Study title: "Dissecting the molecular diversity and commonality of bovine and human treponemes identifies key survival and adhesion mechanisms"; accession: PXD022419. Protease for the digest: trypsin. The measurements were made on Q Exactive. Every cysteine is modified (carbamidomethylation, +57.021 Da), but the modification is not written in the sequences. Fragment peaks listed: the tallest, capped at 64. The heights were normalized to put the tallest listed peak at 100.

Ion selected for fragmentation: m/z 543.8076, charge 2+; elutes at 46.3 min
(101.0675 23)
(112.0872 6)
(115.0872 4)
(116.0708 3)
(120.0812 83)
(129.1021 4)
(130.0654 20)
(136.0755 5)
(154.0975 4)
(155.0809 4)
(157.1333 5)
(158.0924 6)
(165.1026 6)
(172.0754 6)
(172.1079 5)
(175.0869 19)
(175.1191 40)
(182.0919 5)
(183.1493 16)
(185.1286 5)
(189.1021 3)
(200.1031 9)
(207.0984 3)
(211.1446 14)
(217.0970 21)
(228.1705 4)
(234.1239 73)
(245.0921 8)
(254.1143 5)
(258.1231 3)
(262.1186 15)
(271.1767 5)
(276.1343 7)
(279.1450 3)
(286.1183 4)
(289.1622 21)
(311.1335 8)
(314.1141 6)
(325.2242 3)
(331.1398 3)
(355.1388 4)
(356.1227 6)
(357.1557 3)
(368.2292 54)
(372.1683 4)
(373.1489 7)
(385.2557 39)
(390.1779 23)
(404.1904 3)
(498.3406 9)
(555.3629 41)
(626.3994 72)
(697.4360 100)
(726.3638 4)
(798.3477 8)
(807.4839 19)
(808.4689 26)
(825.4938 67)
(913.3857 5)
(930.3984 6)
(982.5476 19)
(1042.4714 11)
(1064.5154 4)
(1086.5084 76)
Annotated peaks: y1 = 175.12 | y3 = 385.26 | y4 = 498.34 | y5 = 555.36 | y6 = 626.40 | y7 = 697.44 | y8 = 825.49 | b2 = 262.12 | b3 = 390.18 | y1-NH3 = 158.09 | y2-NH3 = 271.18 | y3-NH3 = 368.23 | y8-NH3 = 808.47 | b2-NH3 = 245.09 | b3-H2O = 372.17 | b3-NH3 = 373.15 | a2 = 234.12 | QA-CO internal = 172.11 | LP-CO internal = 183.15 | QA internal = 200.10 | LP internal = 211.14 | FQ internal = 276.13 | immonium R-NH3 = 112.09 | immonium F = 120.08
ID: NFQAAGLPIR
Reliability: confident, 99%
Lower-ranked matches: none in contention
PTMs: none; Chemical formula: C49H79N15O13; Calculated monoisotopic mass: 1085.5982 Da; Mass error: +2.3 ppm; Bond coverage: 7 of 9; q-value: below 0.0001; From protein: Citrate lyase alpha chain (citF, A0AAE6IU37); Protein positions: 462-471; Observed mass: 1085.601 Da; Order taken from the database: N1-F2, P8-I9